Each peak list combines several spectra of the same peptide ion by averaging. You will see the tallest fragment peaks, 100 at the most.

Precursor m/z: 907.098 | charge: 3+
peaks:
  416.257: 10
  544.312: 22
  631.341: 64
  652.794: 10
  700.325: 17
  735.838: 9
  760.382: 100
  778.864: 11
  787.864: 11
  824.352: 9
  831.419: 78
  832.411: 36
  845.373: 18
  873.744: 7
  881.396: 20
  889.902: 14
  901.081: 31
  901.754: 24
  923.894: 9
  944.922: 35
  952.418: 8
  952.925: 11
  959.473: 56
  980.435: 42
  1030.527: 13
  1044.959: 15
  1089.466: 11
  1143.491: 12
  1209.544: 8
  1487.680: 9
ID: IESFVIEHTADSSASDAQAESQIQR, fairly confident, 90%
Elemental formula: C113H179N33O45; Explained intensity: 78%; Backbone bonds with an ion: 9 of 24; Order taken from the database: I1-A14, I23-R25
Assigned peaks:
y3: 416.26
y4: 544.31
y5: 631.34
y6: 760.38
b15-18^2+: 778.86
b15^2+: 787.86
y7: 831.42
y7 isotope: 832.41
b16^2+: 845.37
parent-18^3+: 901.08
b18^2+: 944.92
y8: 959.47
b19^2+: 980.44
y9: 1030.53
b20^2+: 1044.96
b22-18^2+: 1143.49
b14: 1487.68

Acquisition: The biological source of the sample is Zea mays. The experiment used CID for fragmentation.